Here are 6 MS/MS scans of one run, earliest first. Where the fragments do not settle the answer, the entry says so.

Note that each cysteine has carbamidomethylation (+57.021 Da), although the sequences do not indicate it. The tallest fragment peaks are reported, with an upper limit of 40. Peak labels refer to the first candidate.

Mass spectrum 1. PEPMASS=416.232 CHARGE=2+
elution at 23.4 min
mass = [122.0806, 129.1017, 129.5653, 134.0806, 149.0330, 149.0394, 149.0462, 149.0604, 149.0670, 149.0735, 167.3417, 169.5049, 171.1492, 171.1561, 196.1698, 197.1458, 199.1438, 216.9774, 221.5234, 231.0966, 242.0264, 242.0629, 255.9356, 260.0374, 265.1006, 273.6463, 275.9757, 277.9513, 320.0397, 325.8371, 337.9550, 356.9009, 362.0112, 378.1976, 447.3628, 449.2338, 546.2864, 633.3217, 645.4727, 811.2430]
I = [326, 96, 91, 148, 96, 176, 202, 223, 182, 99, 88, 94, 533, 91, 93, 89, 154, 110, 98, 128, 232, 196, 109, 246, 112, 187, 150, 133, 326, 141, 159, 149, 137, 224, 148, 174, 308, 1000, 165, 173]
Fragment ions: nothing assigned
Match: unknown

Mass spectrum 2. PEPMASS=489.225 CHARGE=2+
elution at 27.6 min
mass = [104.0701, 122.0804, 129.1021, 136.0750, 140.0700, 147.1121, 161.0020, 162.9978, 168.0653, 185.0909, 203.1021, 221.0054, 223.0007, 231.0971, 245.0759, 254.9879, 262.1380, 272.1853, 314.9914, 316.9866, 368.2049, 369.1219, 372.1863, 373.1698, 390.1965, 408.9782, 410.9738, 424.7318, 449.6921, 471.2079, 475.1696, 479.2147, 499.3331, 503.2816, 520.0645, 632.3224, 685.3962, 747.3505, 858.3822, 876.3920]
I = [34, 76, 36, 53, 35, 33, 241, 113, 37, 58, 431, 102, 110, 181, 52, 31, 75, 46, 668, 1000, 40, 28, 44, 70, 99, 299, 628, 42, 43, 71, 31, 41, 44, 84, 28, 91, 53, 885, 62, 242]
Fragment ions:
y1 +K 147.1121
y2 +D 262.1380
y3 +Q 390.1965
y4 +L 503.2816
y5 +E 632.3224
y6 +D 747.3505
y7 +E 876.3920
b2 +TE 231.0971
b4 +DE 475.1696
y1-H2O 129.1021
y3-H2O 372.1863
y3-NH3 373.1698
y7-H2O 858.3822
a2 203.1021
Match: TEDELQDK
Match probability: 99%

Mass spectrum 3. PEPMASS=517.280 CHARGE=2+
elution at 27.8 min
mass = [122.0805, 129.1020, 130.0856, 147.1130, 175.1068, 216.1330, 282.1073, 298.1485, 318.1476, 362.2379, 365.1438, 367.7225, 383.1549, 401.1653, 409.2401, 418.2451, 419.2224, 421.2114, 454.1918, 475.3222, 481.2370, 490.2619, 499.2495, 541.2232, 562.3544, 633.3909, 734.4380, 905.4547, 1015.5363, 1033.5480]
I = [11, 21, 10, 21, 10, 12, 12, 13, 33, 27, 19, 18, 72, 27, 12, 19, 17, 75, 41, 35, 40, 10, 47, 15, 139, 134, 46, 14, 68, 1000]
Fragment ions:
y1 +K 147.1130
y3 +SK 362.2379
y4 +L 475.3222
y5 +S 562.3544
y6 +A 633.3909
y7 +T 734.4380
y7++ 367.7225
y8++ +T 418.2451
b4 401.1653
y1-H2O 129.1020
y1-NH3 130.0856
y8-H2O++ 409.2401
b3-H2O 282.1073
b4-H2O 383.1549
b5-H2O 454.1918
b6-H2O 541.2232
prec 1033.5480
Match: [Gln->pyro-Glu]-QSTTASLSKK
Match probability: 99%

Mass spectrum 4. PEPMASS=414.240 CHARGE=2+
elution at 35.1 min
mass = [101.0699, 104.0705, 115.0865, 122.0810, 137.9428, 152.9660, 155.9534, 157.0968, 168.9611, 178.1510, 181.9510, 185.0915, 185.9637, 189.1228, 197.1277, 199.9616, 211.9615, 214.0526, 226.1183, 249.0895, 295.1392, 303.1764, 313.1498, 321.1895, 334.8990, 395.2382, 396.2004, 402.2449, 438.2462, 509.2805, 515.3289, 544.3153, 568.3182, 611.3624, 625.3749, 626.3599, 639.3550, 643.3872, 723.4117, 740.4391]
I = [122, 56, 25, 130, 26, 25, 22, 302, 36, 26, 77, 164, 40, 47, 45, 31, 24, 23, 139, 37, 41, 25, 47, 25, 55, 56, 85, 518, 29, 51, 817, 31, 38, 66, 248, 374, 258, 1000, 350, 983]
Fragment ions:
y2 +AV 189.1228
y4 +GR 402.2449
y5 +L 515.3289
y6 +Q 643.3872
y7 +P 740.4391
b2 +SP 185.0915
b3 +Q 313.1498
b6 +LGR 639.3550
y6-NH3 626.3599
y7-NH3 723.4117
b3-H2O 295.1392
a2 157.0968
a6 611.3624
PQ internal 226.1183
imm(Q) 101.0699
Match: SPQLGRAV
Match probability: 75%
Could also be: SPQLVRQ (15%)
More than one peptide fits the precursor and some of the fragments.

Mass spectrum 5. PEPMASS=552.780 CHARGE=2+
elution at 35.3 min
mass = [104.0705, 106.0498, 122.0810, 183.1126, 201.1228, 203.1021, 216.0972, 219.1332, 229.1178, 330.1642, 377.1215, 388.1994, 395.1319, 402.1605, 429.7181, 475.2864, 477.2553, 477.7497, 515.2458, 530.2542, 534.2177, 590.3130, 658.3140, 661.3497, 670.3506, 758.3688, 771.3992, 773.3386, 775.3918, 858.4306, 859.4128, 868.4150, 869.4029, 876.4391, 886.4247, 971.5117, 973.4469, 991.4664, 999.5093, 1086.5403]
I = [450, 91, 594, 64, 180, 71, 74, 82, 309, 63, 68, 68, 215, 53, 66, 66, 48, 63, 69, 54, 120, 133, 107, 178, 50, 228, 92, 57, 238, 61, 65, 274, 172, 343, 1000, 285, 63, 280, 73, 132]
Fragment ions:
y1 +S 106.0498
y2 +L 219.1332
y4 +KQ 475.2864
y5 +D 590.3130
y6 +A 661.3497
y7 +N 775.3918
y7++ 388.1994
y8 +T 876.4391
y9 +D 991.4664
b2 +LD 229.1178
b3 +T 330.1642
b5 +NA 515.2458
b7 +DK 758.3688
b8 +Q 886.4247
b9 +L 999.5093
y8-H2O 858.4306
y8-NH3 859.4128
y8-H2O++ 429.7181
y9-H2O 973.4469
b8-H2O 868.4150
b8-NH3 869.4029
a2 201.1228
a9 971.5117
TN internal 216.0972
DTNA internal 402.1605
Match: LDTNADKQLS
Match probability: 99%

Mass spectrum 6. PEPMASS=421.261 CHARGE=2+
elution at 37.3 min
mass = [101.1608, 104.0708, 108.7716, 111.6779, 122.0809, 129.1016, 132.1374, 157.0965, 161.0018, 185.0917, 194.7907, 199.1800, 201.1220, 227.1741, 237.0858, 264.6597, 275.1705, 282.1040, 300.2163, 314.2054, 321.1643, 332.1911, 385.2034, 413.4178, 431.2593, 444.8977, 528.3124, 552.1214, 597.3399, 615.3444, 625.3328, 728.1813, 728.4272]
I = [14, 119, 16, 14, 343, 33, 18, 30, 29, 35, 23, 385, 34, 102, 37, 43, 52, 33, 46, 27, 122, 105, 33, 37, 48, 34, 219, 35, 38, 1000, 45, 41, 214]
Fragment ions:
y3 +GAK 275.1705
y4 +G 332.1911
y5 +V 431.2593
y6 +P 528.3124
y6++ 264.6597
y7 +S 615.3444
y8 +I 728.4272
b2 +II 227.1741
b3 +S 314.2054
y1-H2O 129.1016
y2-NH3 201.1220
a2 199.1800
VG internal 157.0965
SP internal 185.0917
Match: IISPVGGAK
Match probability: 99%

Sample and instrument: Biological source: Homo sapiens. The sample: strain: Jurkat; material: cells; health: T-cell acute lymphoblastic leukemia; treatment: lysis with Triton X-100; dose: 0.113% (w/v); detergent concentration: high relative to critical micelle concentration; extract: HLA class I immunoprecipitation (W6/32); fraction: pooled even fractions. Was there a digestion step? No, the peptides were measured without protease treatment. Measured on Orbitrap Fusion Lumos.